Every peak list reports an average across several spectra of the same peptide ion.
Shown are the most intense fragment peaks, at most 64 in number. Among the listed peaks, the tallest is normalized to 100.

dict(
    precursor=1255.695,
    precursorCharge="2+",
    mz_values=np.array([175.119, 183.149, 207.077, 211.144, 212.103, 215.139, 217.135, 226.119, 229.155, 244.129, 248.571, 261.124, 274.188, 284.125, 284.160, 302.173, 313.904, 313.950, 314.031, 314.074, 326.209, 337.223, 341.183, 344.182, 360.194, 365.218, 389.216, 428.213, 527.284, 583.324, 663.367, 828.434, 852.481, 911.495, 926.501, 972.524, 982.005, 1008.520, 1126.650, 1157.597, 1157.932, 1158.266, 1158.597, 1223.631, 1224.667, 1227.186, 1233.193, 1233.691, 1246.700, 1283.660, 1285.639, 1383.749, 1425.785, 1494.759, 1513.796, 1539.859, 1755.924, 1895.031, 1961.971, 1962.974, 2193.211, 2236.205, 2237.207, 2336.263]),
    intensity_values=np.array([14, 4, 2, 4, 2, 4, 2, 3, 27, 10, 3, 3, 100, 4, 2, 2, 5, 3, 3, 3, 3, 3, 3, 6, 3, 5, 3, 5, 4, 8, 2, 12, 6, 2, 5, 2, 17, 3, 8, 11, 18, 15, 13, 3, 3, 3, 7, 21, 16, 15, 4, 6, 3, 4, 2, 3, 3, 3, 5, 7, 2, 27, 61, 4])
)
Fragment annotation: 175.119 [y1 +R], 274.188 [y2 +V], 389.216 [y3 +D], 972.524 [y8], 1513.796 [y13], 1755.924 [y15 +EI], 302.173 [b3 +TTV], 1126.650 [b10], 1425.785 [b13 +EGL], 2237.207 [b20], 2336.263 [b21 +V], 284.160 [b3-H2O], 1246.700 [p-H2O++]
Sequences that fit:
  TTVIALREIEEGLINN[Deamidated]QILDVR - 0.45
  TTVIALREIEEGLIN[Deamidated]NQILDVR - 0.45
The peaks do not settle the modification site.
Protein: DNA-directed RNA polymerase subunit omega (rpoZ, P0A800)

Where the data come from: The material is from Escherichia coli. Ions fragmented via HCD.